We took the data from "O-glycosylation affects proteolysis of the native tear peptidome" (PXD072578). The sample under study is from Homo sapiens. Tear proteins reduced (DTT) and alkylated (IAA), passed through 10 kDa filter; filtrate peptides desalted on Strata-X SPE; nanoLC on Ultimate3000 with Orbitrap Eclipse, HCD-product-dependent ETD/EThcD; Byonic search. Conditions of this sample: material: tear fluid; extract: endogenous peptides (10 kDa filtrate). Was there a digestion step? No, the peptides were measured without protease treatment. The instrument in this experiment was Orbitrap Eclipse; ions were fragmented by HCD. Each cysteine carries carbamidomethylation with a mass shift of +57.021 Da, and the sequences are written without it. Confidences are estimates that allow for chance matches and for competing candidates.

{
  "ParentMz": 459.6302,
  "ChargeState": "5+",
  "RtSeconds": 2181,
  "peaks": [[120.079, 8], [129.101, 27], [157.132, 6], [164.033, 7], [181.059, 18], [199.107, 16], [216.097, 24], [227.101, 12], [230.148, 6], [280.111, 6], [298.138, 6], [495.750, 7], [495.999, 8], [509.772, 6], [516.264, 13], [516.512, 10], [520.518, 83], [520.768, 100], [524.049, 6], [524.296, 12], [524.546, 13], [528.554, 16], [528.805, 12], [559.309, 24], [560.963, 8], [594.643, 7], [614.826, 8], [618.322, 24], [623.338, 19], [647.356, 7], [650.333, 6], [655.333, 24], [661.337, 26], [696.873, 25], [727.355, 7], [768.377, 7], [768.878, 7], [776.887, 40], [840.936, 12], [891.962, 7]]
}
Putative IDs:
* SQPEATKCFQWQRNMRKV: firm, 99%
Mods: only the fixed ones; Elemental formula: C98H156N32O28S2; Calculated monoisotopic mass: 2293.1208 Da; From protein: Lactotransferrin (LTF, P02788); Location: 31-48
Annotated peaks: 120.08 imm(F), 216.10 b_2, 559.31 y_8²⁺, 560.96 y_12³⁺, 594.64 y_13³⁺, 614.83 y_9-NH3²⁺, 618.32 y_14³⁺, 623.34 y_9²⁺, 661.34 y_15³⁺, 696.87 y_10²⁺, 768.38 y_11-NH3²⁺, 768.88 y_11-NH3²⁺ isotope, 776.89 y_11²⁺, 840.94 y_12²⁺